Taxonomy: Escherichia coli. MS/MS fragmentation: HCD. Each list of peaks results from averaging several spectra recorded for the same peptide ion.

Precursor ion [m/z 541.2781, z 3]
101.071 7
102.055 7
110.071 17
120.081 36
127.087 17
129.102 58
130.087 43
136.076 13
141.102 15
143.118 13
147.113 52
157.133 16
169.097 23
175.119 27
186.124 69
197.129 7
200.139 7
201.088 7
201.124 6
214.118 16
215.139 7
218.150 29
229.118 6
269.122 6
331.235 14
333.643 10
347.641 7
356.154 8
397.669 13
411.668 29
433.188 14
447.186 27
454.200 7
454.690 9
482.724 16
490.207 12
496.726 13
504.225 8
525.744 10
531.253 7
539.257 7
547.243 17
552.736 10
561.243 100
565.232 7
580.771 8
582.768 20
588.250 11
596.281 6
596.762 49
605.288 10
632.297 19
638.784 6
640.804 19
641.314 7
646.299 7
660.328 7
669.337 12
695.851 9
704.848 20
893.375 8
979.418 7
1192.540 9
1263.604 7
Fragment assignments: immonium Q = 101.071; immonium E = 102.055; y1-H2O = 129.102; y1-NH3 = 130.087; y1 = 147.113; a2 = 186.124; y2-H2O = 200.139; y2-NH3 = 201.124; b2 = 214.118; y2 = 218.150; y3 = 331.235; b5 = 565.232; y12-H2O(2+) = 660.328; y12(2+) = 669.337; y13-H2O(2+) = 695.851; y13(2+) = 704.848; b8 = 893.375; b11 = 1192.540
Putative peptide: NVALEEQAVEAVLAK and a potassium ion in place of a proton (+37.956 Da), position not fixed by the fragments
Conf.: confident, 99%
Protein's organism: Escherichia coli